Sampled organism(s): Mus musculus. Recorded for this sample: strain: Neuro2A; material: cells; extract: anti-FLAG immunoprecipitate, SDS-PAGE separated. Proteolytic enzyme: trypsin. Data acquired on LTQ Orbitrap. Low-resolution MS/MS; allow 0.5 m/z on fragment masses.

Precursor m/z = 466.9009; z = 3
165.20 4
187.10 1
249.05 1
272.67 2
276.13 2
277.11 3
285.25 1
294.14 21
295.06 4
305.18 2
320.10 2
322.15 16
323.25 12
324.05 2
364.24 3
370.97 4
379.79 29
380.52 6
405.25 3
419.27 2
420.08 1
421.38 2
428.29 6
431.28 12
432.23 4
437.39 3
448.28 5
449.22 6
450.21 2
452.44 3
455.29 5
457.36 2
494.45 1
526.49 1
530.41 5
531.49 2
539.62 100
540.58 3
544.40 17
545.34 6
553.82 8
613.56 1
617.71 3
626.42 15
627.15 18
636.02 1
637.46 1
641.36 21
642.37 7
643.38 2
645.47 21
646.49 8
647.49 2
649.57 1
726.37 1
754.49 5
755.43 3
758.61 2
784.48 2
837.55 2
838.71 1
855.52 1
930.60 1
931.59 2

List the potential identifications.
FC(pam)FGDITIHFK, probability 90%

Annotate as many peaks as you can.
y2 or a2 = 294.14 | b2 = 322.15 | y6²⁺ = 379.79 | b7-H2O²⁺ = 419.27 | y3 = 431.28 | y3 iso1 = 432.23 | y7²⁺ = 437.39 | y9²⁺ = 539.62 | y4 = 544.40 | y4 iso1 = 545.34 | y10²⁺ = 626.42 | b10²⁺ = 627.15 | b5 = 641.36 | b5 iso1 = 642.37 | y5 = 645.47 | y5 iso1 = 646.49 | b6 = 754.49 | b6 iso1 = 755.43 | y6 = 758.61 | y8 = 930.60

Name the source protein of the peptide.
PDZ domain-containing protein 8 (Pdzd8, B9EJ80), residues 777 to 787.